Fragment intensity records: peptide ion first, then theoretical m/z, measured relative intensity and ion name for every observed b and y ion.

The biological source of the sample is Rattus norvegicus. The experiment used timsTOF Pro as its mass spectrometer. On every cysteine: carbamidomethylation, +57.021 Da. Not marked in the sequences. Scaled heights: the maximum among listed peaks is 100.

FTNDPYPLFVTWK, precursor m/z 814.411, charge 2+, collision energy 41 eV
249.123	69	b2
434.240	89	y3
478.193	100	b4
533.308	61	y4
575.246	37	b5
680.377	86	y5
793.461	68	y6
890.513	49	y7
1053.577	58	y8
1150.630	76	y9
1265.656	54	y10

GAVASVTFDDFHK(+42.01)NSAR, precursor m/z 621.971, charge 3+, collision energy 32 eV
228.134	19	b3
299.171	16	b4
333.188	16	y3
386.203	19	b5
451.236	24	y7^2
485.272	10	b6
508.749	36	y8^2
566.263	2	y9^2
586.320	13	b7
617.337	22	y5
639.797	19	y10^2
690.321	32	y11^2
739.855	21	y12^2
754.395	12	y6
783.371	62	y13^2
809.878	31	b15^2
818.889	100	y14^2
868.424	18	y15^2
901.464	10	y7
1016.491	18	y8
1131.518	3	y9
1278.586	15	y10
1379.634	11	y11

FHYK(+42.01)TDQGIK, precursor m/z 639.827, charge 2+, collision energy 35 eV
260.197	11	y2
285.135	55	b2
317.218	9	y3
445.277	33	y4
448.198	20	b3
560.304	15	y5
618.303	21	b4
661.352	42	y6
719.351	10	b5
831.457	27	y7
834.378	14	b6
962.437	8	b7
994.520	100	y8
1019.458	17	b8
1131.579	5	y9
1132.542	11	b9

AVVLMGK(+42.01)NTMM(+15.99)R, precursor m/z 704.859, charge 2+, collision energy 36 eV
270.181	40	b3
322.154	44	y2
383.265	100	b4
453.195	42	y3
514.306	53	b5
554.242	49	y4
668.285	52	y5
838.391	31	y6
855.476	52	b8
895.412	51	y7
956.523	47	b9
1026.453	54	y8
1139.537	16	y9
1238.605	27	y10

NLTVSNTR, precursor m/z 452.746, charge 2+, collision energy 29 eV
228.134	54	b2
329.182	31	b3
390.210	6	y3
428.250	36	b4
477.242	13	y4
515.282	87	b5
576.310	48	y5
629.325	64	b6
677.358	100	y6
730.373	6	b7
790.442	49	y7

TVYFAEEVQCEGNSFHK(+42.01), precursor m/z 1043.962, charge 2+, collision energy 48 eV
326.182	46	y2
364.187	63	b3
473.251	32	y3
511.255	15	b4
560.283	38	y4
582.292	43	b5
674.326	21	y5
711.335	56	b6
731.347	64	y6
840.377	100	b7
860.390	37	y7
939.446	44	b8
1020.420	61	y8
1067.504	24	b9
1148.479	42	y9
1227.535	31	b10
1247.547	25	y10
1356.578	25	b11
1376.590	11	y11
1413.599	5	b12
1505.633	6	y12
1576.670	21	y13

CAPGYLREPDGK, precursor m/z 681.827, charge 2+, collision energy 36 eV
204.134	50	y2
232.075	77	b2
386.149	57	b4
416.214	54	y4
549.213	16	b5
701.358	43	y6
814.442	39	y7
947.440	55	b8
977.505	48	y8
1034.526	42	y9
1131.579	100	y10
1159.520	39	b10

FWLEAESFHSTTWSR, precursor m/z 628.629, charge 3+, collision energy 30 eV
334.155	78	b2
554.762	41	y9^2
619.283	98	y10^2
719.323	64	y12^2
737.358	65	y6
775.865	64	y13^2
776.361	100	b6
868.905	92	y14^2
874.417	48	y7
1108.517	40	y9